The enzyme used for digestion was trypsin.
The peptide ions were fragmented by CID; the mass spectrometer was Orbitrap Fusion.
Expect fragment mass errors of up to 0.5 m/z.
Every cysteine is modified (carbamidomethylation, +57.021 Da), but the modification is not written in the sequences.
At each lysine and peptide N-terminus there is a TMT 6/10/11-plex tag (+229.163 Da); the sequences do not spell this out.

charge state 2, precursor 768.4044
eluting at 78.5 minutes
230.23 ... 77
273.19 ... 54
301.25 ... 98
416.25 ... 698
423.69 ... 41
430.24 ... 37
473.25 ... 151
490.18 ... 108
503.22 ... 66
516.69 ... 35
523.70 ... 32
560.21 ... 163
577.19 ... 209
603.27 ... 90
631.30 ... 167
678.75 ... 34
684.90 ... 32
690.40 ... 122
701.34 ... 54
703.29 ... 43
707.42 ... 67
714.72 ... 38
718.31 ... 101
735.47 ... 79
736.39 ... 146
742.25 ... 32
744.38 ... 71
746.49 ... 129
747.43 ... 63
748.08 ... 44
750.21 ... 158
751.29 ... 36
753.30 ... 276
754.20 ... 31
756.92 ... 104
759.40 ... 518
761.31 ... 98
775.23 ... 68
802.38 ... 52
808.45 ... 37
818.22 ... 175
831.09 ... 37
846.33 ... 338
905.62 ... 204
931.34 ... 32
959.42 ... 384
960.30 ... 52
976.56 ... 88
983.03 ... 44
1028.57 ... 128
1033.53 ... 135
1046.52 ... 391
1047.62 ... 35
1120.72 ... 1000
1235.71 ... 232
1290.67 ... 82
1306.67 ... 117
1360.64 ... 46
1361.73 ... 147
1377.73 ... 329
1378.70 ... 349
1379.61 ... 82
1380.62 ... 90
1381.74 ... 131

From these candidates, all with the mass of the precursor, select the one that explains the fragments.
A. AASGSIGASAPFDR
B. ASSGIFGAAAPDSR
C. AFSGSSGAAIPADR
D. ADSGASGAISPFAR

The answer is ADSGASGAISPFAR, option D. Matching b and y ions: 6 for A, 5 for B, 3 for C and 22 for D.

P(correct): 99%
Peak assignments: a1 (273.19), b1 (301.25), b2 (416.25), y4-NH3 (473.25), y4 (490.18), b3 (503.22), b4 (560.21), y5 (577.19), a5 (603.27), b5 (631.30), y6 (690.40), b6-NH3 (701.34), b6 (718.31), y7-NH3 (744.38), prec-H2O^2 (759.40), y7 (761.31), b7 (775.23), y8 (818.22), b8 (846.33), y9 (905.62), b9 (959.42), b9 13C (960.30), y10 (976.56), b10-H2O (1028.57), y11 (1033.53), b10 (1046.52), b10 13C (1047.62), y12 (1120.72), y13 (1235.71), b12 (1290.67), b13 (1361.73)